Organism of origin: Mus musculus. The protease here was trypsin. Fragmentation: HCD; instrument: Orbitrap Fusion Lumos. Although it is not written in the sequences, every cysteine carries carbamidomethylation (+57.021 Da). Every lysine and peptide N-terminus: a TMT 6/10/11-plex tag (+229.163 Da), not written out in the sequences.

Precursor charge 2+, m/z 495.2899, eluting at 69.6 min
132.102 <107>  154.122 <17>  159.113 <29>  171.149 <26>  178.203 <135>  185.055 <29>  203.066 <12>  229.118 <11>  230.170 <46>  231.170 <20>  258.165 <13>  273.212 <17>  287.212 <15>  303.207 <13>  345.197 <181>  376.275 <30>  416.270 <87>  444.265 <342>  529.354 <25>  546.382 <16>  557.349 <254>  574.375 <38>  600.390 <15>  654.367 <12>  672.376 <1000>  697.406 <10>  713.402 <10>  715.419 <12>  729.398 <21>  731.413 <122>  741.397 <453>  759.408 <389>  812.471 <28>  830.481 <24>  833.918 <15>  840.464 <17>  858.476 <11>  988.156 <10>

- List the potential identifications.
  1. DVLDSVL (0.99)

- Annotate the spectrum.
  132.102 [y_1]; 185.055 [DS-H2O internal]; 203.066 [DS internal]; 229.118 [LD internal]; 230.170 [whole tag]; 231.170 [y_2]; 345.197 [b_1]; 416.270 [a_2]; 444.265 [b_2]; 529.354 [a_3]; 557.349 [b_3]; 654.367 [b_4-H2O]; 672.376 [b_4]; 731.413 [a_5]; 741.397 [b_5-H2O]; 759.408 [b_5]; 830.481 [a_6]; 840.464 [b_6-H2O]; 858.476 [b_6]

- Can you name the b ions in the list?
  b1, b2, b3, b4, b5 and b6.

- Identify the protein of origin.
  Dermcidin (DCD, P81605, Homo sapiens), residues 104 to 110.